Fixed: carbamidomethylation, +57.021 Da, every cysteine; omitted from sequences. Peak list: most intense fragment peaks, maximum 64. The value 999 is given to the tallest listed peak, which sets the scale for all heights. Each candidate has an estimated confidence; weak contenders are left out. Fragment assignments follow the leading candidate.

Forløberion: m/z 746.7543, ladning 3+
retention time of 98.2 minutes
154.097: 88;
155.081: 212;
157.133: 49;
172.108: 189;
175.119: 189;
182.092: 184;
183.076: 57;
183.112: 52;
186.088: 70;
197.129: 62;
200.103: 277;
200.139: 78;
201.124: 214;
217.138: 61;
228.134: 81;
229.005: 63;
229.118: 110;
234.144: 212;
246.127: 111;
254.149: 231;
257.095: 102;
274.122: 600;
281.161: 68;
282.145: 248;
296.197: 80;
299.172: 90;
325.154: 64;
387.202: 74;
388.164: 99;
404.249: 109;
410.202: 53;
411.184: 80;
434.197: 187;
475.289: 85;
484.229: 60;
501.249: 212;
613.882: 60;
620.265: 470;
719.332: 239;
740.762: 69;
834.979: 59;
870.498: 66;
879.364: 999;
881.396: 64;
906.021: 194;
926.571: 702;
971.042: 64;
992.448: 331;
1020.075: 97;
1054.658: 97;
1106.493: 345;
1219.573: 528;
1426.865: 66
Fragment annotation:
* 234.144 = y2
* 404.249 = y4
* 475.289 = y5
* 926.571 = y9
* 1054.658 = y10
* 613.882 = y12 2+
* 1426.865 = y14
* 834.979 = y16 2+
* 870.498 = y17 2+
* 906.021 = y18 2+
* 1020.075 = y20 2+
* 200.103 = b2
* 299.172 = b3
* 182.092 = b2-H2O
* 183.076 = b2-NH3
* 281.161 = b3-H2O
* 282.145 = b3-NH3
* 410.202 = b4-H2O
* 411.184 = b4-NH3
* 881.396 = b9-H2O
* 172.108 = a2
* 740.762 = precursor-H2O 3+
Putative IDs:
#1 QAVEAANQSLTAKPLQIAGISK (prob. 99%)
Monoisotopic mass: 2237.2379 Da; Precursor error: +1.4 ppm; Explained intensity: 34%; Backbone bonds with an ion: 12 of 21; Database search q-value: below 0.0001; Protein match: Ubiquinone biosynthesis O-methyltransferase, mitochondrial (coq-3, O18235); Position in protein: 108-129; Species: Caenorhabditis elegans; Order not fixed by the main ion series: Q1-A2, N7-Q8, S9-L10, T11-A12, P14-I17, G19-I20, S21-K22
Probable second peptide in the scan: LCLNICVGESGDR (2+), giving y1 175.119, b2 274.122, b3 387.202, y4 434.197, b4 501.249, y6 620.265, y7 719.332, y8 879.364, y9 992.448, y10 1106.493, y11 1219.573

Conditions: Organism of origin: Caenorhabditis elegans. Proteins were subjected to digestion with trypsin. The fragmentation method was HCD, and the measurements were made on Q Exactive HF.